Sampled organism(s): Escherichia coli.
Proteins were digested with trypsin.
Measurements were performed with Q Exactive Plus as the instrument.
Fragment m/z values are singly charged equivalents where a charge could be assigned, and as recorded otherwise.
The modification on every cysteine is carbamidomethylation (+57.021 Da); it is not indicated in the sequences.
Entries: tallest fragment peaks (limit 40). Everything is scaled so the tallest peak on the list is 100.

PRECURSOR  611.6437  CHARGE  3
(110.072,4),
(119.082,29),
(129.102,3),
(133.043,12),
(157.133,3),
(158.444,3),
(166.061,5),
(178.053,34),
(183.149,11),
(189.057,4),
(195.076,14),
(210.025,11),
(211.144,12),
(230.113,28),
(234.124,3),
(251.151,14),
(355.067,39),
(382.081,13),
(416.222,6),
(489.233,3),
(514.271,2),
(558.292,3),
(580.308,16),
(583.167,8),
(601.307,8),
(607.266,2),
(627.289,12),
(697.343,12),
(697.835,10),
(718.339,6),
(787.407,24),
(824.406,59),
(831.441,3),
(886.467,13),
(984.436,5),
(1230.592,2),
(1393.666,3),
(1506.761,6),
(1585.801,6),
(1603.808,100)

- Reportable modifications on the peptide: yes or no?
  None.

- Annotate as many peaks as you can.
  - y4, 514.27
- y5, 601.31
- y7, 787.41
- y8, 886.47
- y10^2, 558.29
- y11, 1230.59
- y12, 1393.67
- y12^2, 697.34
- y13, 1506.76
- y14, 1603.81
- b2, 230.11
- b6, 718.34
- y14-H2O, 1585.80
- internal PLYD, 489.23
- imm. H, 110.07

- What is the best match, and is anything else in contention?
  TQPLYDTQVSVSHTTR (0.99)

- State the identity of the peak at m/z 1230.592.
  Identity of m/z 1230.592: y11 - the last 11 residues (DTQVSVSHTTR), charge 1+.

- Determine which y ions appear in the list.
  y4, y5, y7, y8, y10, y11, y12, y13 and y14.

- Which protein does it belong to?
  Guanylate kinase (gmk, Q8XD88), residues 27 to 42.

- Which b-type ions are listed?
  b2 and b6.